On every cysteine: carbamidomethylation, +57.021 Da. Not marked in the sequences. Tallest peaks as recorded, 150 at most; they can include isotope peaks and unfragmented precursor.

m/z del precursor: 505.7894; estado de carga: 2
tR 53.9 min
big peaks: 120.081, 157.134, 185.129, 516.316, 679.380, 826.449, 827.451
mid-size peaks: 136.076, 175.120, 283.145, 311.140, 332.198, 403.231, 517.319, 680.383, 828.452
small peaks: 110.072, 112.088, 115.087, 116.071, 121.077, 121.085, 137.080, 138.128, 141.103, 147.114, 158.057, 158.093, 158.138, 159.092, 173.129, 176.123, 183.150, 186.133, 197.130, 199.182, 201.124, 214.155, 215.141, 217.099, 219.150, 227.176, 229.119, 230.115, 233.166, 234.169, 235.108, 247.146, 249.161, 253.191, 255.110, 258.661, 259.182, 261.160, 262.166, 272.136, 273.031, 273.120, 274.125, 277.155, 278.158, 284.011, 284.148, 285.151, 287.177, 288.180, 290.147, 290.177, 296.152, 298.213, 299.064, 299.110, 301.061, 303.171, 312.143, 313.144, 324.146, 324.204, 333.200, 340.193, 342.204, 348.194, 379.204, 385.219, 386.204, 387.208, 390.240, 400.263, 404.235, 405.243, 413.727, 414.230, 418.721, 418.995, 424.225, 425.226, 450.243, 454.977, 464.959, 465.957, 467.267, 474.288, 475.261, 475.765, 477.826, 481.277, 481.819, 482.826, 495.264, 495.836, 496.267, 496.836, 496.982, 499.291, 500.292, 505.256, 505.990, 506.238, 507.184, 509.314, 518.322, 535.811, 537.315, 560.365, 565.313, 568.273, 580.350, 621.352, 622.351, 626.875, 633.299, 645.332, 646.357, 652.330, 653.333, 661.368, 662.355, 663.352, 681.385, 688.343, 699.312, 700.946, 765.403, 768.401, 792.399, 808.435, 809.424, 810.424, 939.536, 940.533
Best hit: ALFYLLDR
Posterior probability: 0.99
Mods: none
Molecular formula: C49H75N11O12
Calculated monoisotopic mass: 1009.5597 Da
Error: +4.5 ppm
Matched intensity: 93%
Residues whose order the peaks leave open: none
What each peak is: 112.088 [Imm-R-NH3] | 120.081 [Imm-F] | 121.085 [Imm-F+i] | 136.076 [Imm-Y] | 137.080 [Imm-Y+i] | 157.134 [a2] | 158.093 [y1-NH3] | 158.138 [a2+i] | 175.120 [y1] | 176.123 [y1+i] | 185.129 [b2] | 186.133 [b2+i] | 199.182 [LL-CO internal] | 201.124 [LD-CO internal] | 227.176 [LL internal] | 229.119 [LD internal] | 233.166 [LF-CO internal] | 234.169 [LF-CO internal+i] | 249.161 [YL-CO internal] | 258.661 [y4²⁺] | 261.160 [LF internal] | 262.166 [LF internal+i] | 272.136 [y2-H2O] | 273.120 [y2-NH3] | 274.125 [y2-NH3+i] | 277.155 [YL internal] | 278.158 [YL internal+i] | 283.145 [FY-CO internal] | 284.148 [FY-CO internal+i] | 285.151 [FY-CO internal+2i] | 290.147 [y2] | 311.140 [FY internal] | 312.143 [FY internal+i] | 313.144 [FY internal+2i] | 332.198 [b3] | 333.200 [b3+i] | 340.193 [y5²⁺] | 342.204 [LLD internal] | 385.219 [y3-H2O] | 386.204 [y3-NH3] | 387.208 [y3-NH3+i] | 390.240 [YLL internal] | 403.231 [y3] | 404.235 [y3+i] | 413.727 [y6²⁺] | 414.230 [y6²⁺+i] | 424.225 [LFY internal] | 425.226 [LFY internal+i] | 467.267 [a4] | 495.264 [b4] | 496.267 [b4+i] | 499.291 [y4-NH3] | 500.292 [y4-NH3+i] | 516.316 [y4] | 517.319 [y4+i] | 518.322 [y4+2i] | 661.368 [y5-H2O] | 662.355 [y5-NH3] | 679.380 [y5] | 680.383 [y5+i] | 681.385 [y5+2i] | 808.435 [y6-H2O] | 809.424 [y6-NH3] | 810.424 [y6-NH3+i] | 826.449 [y6] | 827.451 [y6+i] | 828.452 [y6+2i] | 939.536 [y7] | 940.533 [y7+i]

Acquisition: This sample is of Homo sapiens origin. Dissociation method: HCD.